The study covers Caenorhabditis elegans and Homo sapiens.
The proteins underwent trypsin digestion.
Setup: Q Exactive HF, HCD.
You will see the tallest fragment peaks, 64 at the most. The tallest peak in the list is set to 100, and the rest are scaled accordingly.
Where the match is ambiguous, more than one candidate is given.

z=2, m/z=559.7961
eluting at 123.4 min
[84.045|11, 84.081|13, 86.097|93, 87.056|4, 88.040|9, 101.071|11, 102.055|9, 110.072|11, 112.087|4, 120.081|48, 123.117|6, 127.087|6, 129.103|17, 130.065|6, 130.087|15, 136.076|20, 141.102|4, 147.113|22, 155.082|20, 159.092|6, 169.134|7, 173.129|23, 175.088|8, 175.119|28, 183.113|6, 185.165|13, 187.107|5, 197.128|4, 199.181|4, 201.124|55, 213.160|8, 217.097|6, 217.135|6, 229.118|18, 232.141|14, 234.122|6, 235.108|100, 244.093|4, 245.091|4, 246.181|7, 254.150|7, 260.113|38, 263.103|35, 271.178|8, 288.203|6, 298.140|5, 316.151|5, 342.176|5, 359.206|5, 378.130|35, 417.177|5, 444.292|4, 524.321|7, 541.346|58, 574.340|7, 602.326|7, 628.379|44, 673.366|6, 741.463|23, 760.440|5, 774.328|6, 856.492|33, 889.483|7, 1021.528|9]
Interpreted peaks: 147.113: y1 +K | 246.181: y2 +V | 1021.528: y9 | 155.082: b2 +PG | 417.177: b4 +FD | 774.328: b7 +LED | 129.103: y1-H2O | 130.087: y1-NH3 | 127.087: a2 | 84.045: E-H2O immonium | 84.081: K-NH3 immonium | 86.097: L/I immonium | 88.040: D immonium | 102.055: E immonium | 120.081: F immonium
Candidates:
1. PGFDLEDVVK, probability 75%
Neutral mass: 1117.578 Da